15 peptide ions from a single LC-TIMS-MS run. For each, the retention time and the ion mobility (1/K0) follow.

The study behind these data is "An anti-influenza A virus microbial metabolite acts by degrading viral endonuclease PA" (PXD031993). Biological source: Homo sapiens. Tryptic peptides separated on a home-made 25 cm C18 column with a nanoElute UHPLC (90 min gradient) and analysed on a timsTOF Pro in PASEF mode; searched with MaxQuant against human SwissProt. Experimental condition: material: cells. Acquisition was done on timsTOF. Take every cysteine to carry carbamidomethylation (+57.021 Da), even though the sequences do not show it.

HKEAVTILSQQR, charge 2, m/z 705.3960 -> 1/K0 0.989, RT 14.9 min
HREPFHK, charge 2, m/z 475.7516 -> 1/K0 0.817, RT 6.3 min
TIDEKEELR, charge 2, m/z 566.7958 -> 1/K0 0.928, RT 11.1 min
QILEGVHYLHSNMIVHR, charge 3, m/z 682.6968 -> 1/K0 0.947, RT 39.7 min
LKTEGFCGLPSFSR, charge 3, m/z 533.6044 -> 1/K0 0.814, RT 50.7 min
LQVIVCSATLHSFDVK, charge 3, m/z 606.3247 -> 1/K0 0.912, RT 58.4 min
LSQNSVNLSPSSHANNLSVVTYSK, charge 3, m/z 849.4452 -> 1/K0 0.986, RT 42.4 min
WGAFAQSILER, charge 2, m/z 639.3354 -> 1/K0 0.948, RT 64.1 min
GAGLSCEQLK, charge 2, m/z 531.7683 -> 1/K0 0.882, RT 18.6 min
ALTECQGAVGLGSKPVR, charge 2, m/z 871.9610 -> 1/K0 1.115, RT 26.4 min
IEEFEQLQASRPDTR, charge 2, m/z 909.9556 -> 1/K0 1.129, RT 34.1 min
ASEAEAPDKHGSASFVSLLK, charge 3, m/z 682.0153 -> 1/K0 0.907, RT 42.2 min
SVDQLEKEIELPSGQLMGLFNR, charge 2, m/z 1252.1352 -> 1/K0 1.340, RT 83.2 min
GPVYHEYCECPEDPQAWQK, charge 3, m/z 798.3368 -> 1/K0 0.914, RT 35.1 min
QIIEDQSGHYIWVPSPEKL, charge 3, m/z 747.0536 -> 1/K0 0.935, RT 64.9 min